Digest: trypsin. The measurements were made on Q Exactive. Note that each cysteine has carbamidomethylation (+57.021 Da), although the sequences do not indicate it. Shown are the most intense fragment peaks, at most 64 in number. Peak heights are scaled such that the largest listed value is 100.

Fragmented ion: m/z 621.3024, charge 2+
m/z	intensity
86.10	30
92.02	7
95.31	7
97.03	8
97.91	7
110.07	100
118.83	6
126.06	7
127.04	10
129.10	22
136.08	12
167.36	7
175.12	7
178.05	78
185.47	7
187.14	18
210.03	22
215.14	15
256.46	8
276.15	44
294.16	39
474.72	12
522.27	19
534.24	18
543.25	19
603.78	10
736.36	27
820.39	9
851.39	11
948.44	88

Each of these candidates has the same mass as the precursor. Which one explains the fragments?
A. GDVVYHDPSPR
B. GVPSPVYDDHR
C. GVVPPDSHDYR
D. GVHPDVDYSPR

(D)
Number of matched b and y ions: 2 for A, 3 for B, 3 for C and 9 for D.

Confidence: probable, 90%
Peak assignments: 175.12: y1, 522.27: y4, 736.36: y6, 851.39: y7, 948.44: y8, 474.72: y8²⁺, 543.25: y9²⁺, 294.16: b3, 534.24: b10²⁺, 276.15: b3-H2O, 129.10: a2, 110.07: Imm-H, 136.08: Imm-Y